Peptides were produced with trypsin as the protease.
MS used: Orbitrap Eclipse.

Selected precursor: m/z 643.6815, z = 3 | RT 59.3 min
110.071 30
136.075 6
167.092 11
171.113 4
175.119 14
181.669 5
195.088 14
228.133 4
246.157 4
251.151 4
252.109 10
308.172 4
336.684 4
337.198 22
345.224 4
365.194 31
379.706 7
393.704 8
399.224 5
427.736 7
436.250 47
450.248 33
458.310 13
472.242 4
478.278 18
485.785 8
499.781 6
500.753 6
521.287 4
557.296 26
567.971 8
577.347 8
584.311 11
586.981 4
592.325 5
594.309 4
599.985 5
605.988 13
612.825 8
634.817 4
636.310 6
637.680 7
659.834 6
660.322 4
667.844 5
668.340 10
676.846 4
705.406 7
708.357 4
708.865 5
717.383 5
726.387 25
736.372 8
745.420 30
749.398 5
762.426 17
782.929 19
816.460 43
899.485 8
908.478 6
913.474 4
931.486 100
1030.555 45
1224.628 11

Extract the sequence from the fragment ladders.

Precursor: m/z 643.6815; charge: 3+; neutral mass: 1928.023 Da.

The y ladder begins at 19.018 (water plus a proton) and is read from the C-terminus:
y1 175.119: +156.101 = R
y2 246.157: +71.038 = A
y3 345.224: +99.067 = V
y4 458.310: +113.086 = L/I
y? 745.420: +287.110 = a gap consistent with T + W
y? 816.460: +71.040 = A
y? 931.486: +115.026 = D
y? 1030.555: +99.069 = V
y? 1224.628: +194.073 = a gap consistent with G + H
End of the y ladder to MH+: 704.40 = an unresolved gap

b-ion ladder, read starting at the N-terminus, from a single proton (1.007):
b2 171.113: +170.106 = a gap consistent with A + V, or G + L/I
b3 228.133: +57.020 = G
b4 365.194: +137.061 = H
b5 478.278: +113.084 = L/I
b6 577.347: +99.069 = V
b7 705.406: +128.059 = Q
b8 762.426: +57.020 = G
b9 899.485: +137.059 = H

Putting the steps together: {170.106}GHLVQGHVDA{287.110}LVAR. This is not a full sequence. L stands for leucine or isoleucine, which have the same mass.

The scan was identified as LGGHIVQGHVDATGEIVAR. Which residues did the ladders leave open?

- LG: calculated 170.106, observed 170.106
- TGE: calculated 287.112, observed 287.110
Total: 1928.023 Da calculated, 1928.023 Da from the precursor.

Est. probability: 99%
Explained peaks: y9 at 931.486, y10 at 1030.555, y8 at 816.460, b9 2+ at 450.248, b4 at 365.194, H immonium at 110.071, y7 at 745.420, b11 2+ at 557.296, y14 2+ at 726.387, a4 at 337.198, y15 2+ at 782.929, b5 at 478.278, b8 at 762.426, y1 at 175.119, internal-GH at 195.088, y4 at 458.310, y18 3+ at 605.988, y12 at 1224.628, y11 2+ at 584.311, internal-GH-CO at 167.092, y13-NH3 2+ at 668.340, internal-GGH at 252.109, y16 3+ at 567.971, b6 at 577.347, b9 at 899.485, b15 2+ at 736.372, y12 2+ at 612.825, precursor-H2O 3+ at 637.680, b7 at 705.406, y18 2+ at 908.478, b10 2+ at 499.781, internal-GEIV at 399.224, y13-H2O 2+ at 667.844, y14-H2O 2+ at 717.383, b13-NH3 2+ at 634.817, y3 at 345.224, y13 2+ at 676.846, y9-H2O at 913.474, b2 at 171.113, y2 at 246.157, internal-HI at 251.151, y17 3+ at 586.981, b3 at 228.133, internal-GHI at 308.172